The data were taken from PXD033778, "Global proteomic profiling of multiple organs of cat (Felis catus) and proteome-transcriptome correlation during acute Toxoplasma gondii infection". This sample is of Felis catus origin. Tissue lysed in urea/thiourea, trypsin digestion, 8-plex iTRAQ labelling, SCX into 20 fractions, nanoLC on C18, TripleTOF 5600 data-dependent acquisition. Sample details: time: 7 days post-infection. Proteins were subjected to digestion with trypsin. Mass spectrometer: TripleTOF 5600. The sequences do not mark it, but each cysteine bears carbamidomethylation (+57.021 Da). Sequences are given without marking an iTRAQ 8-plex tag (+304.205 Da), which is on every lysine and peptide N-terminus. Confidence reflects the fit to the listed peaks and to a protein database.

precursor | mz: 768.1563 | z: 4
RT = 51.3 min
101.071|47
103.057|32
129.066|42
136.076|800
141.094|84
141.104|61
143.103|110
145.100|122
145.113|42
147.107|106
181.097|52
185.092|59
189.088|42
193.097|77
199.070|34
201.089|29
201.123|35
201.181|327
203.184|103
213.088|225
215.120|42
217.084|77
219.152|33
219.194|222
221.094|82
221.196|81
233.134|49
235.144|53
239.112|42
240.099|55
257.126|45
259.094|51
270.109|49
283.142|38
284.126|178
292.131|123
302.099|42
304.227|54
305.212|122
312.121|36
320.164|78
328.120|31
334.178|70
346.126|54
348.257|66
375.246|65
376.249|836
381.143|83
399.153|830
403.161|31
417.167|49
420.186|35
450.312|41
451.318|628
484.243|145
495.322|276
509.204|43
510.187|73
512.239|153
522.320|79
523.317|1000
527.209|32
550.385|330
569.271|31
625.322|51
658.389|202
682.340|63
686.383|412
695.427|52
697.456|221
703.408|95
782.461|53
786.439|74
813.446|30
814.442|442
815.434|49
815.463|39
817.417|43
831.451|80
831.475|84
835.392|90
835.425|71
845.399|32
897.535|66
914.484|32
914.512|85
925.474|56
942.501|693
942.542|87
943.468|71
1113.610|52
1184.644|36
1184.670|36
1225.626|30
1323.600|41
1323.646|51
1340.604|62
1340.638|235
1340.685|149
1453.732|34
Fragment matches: y1 +K at 451.318, y2 +V at 550.385, y3 +F at 697.456, y5 +EA at 897.535, y7 +SE at 1113.610, y8 +A at 1184.644, b1 +A at 376.249, b2 +F at 523.317, b3 +Y at 686.383, b4 +Q at 814.442, b5 +Q at 942.501, b8 +PDA at 1225.626, b9 +D at 1340.638, b10 +I at 1453.732, y14-NH3²⁺ at 914.484, b5-NH3 at 925.474, b9-NH3 at 1323.600, a1 at 348.257, a2 at 495.322, a3 at 658.389, PD-CO internal at 185.092, SE-CO internal at 189.088, GY-CO internal at 193.097, SE-H2O internal at 199.070, EA internal at 201.089, PD internal at 213.088, SE internal at 217.084, GY internal at 221.094, QQ internal at 257.126, EE internal at 259.094, PDA internal at 284.126, YQ internal at 292.131, DAD internal at 302.099, IGY internal at 334.178, SEE internal at 346.126, PDAD internal at 399.153, YQQ internal at 420.186, PDADI internal at 512.239, PDADII internal at 625.322, imm Q at 101.071, imm Y at 136.076, tag ion at 305.212
Match: AFYQQPDADIIGYVASEEAFVK
ID confidence: 99%
Other candidates: none in contention
Modifications: only the fixed ones; Elemental formula: C128[13C]14H213N31[15N]2O42; Calculated mass: 3068.5956 Da; Share of listed intensity explained: 69%; Bonds covered: 14 of 21; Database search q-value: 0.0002; Observed mass: 3068.596 Da; Residues the ladder does not order: P6-A8, I11-V14, S16-E17, E18-A19